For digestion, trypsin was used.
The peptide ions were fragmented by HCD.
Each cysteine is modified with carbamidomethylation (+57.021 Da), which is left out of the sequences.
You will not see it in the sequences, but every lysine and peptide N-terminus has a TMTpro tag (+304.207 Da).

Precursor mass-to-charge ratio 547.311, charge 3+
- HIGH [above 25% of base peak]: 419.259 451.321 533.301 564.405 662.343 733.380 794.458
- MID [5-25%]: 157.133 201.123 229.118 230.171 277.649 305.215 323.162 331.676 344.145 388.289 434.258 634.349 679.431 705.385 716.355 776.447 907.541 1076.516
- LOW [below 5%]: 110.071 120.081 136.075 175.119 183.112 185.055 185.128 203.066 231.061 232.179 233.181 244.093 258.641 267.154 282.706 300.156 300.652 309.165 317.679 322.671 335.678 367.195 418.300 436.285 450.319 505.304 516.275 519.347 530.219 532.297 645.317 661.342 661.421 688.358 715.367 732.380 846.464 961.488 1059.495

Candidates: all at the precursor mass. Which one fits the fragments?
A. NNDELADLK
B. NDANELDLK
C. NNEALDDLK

Select C (NNEALDDLK). Tally of matched b and y ions: 8 for A, 7 for B and 13 for C.

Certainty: near certain
Labelled peaks:
451.321,y1
564.405,y2
282.706,y2^2
679.431,y3
794.458,y4
907.541,y5
419.259,b1
533.301,b2
662.343,b3
733.380,b4
846.464,b5
961.488,b6
1076.516,b7
661.421,y3-H2O
776.447,y4-H2O
516.275,b2-NH3
645.317,b3-NH3
715.367,b4-H2O
716.355,b4-NH3
1059.495,b7-NH3
505.304,a2
634.349,a3
705.385,a4
157.133,int AL-CO
185.128,int AL
201.123,int LD-CO
203.066,int DD-CO
229.118,int LD
231.061,int DD
244.093,int NE
300.156,int ALD
344.145,int LDD
305.215,intact tag